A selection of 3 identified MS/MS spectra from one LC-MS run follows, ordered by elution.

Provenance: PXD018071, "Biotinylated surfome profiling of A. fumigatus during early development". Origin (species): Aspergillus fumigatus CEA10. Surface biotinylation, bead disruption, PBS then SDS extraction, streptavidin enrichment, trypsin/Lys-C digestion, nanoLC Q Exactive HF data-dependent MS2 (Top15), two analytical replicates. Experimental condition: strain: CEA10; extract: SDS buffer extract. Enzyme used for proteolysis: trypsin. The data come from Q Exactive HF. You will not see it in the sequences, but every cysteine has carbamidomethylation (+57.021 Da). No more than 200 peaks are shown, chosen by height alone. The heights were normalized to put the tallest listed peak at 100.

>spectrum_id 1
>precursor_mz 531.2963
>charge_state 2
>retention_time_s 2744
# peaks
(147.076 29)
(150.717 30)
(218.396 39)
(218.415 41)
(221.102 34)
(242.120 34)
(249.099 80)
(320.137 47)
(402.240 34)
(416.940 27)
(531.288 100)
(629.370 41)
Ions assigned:
ion	m/z
y3 +VQR	402.240
y5 +NI	629.370
b2 +(pyro)-QH	249.099
b3 +A	320.137
a2	221.102
Peptide candidates:
1. (pyro)-QHALNIVQR, near certain
Mods: cyclisation to pyroglutamate on the N-terminus
Calculated monoisotopic mass: 1060.5778 Da
Intensity explained: 44%
Backbone bonds with an ion: 4 of 8
From protein: SsDNA binding protein (KXV57_004030, A0A229Y868)
Taxon: Aspergillus fumigatus
Neutral mass: 1060.578 Da
Order not fixed by the main ion series: Q1-H2, N5-I6, V7-R9

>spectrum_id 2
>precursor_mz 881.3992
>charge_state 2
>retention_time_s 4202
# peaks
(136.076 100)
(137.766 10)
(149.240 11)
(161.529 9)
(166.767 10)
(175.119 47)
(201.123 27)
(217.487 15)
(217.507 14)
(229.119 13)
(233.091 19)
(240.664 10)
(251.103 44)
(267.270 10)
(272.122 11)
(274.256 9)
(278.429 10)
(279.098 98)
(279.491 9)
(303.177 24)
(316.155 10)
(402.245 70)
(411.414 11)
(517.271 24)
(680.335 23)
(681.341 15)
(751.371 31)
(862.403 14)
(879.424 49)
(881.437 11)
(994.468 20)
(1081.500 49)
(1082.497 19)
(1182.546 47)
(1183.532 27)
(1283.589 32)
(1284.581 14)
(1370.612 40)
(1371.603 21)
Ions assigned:
ion	m/z
y1 +R	175.119
y2 +Q	303.177
y3 +V	402.245
y4 +D	517.271
y5 +Y	680.335
y6 +A	751.371
y7 +Q	879.424
y8 +D	994.468
y9 +S	1081.500
y10 +T	1182.546
y11 +T	1283.589
y12 +S	1370.612
b2 +YD	279.098
y7-NH3	862.403
a2	251.103
internal-IS	201.123
internal-DI	229.119
imm Y	136.076
y5 isotope	681.341
y9 isotope	1082.497
y11 isotope	1284.581
Peptide candidates:
1. YDISTTSDQAYDVQR, near certain
Mods: none
Calculated monoisotopic mass: 1760.7853 Da
Intensity explained: 78%
Backbone bonds with an ion: 13 of 14
From protein: Eisosome protein 1 (KXV57_008068, A0A9P8NQ86)
Taxon: Aspergillus fumigatus
Neutral mass: 1760.784 Da
Order not fixed by the main ion series: Y1-D2

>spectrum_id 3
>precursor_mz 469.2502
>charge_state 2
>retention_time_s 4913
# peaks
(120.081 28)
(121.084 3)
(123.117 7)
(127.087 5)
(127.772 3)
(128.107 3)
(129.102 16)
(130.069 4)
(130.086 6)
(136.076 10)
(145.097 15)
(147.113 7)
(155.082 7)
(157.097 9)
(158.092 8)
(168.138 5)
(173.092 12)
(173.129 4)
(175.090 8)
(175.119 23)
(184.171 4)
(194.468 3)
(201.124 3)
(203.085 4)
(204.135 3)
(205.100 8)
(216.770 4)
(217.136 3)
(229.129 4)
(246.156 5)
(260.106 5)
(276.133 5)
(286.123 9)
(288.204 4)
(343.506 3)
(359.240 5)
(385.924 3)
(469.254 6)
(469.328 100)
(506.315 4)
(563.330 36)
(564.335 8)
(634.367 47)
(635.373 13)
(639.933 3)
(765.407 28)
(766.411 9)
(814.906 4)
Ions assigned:
ion	m/z
y1 +R	175.119
y2 +A	246.156
y3 +L	359.240
y5 +GF	563.330
y6 +A	634.367
y7 +M	765.407
b2 +AT	173.092
y1-NH3	158.092
y2-NH3	229.129
b2-H2O	155.082
b3-H2O	286.123
a2	145.097
internal-MA-CO	175.090
internal-MA	203.085
internal-MAG	260.106
internal-AGF	276.133
imm F	120.081
imm F isotope	121.084
y5 isotope	564.335
y6 isotope	635.373
y7 isotope	766.411
Peptide candidates:
1. ATMAGFLAR, near certain
Mods: none
Calculated monoisotopic mass: 936.4851 Da
Intensity explained: 55%
Backbone bonds with an ion: 6 of 8
From protein: Nephrocystin 3-like N-terminal domain-containing protein (KXV57_000471, A0A9P8N8D5)
Taxon: Aspergillus fumigatus
Neutral mass: 936.486 Da
Order not fixed by the main ion series: A1-T2, G5-F6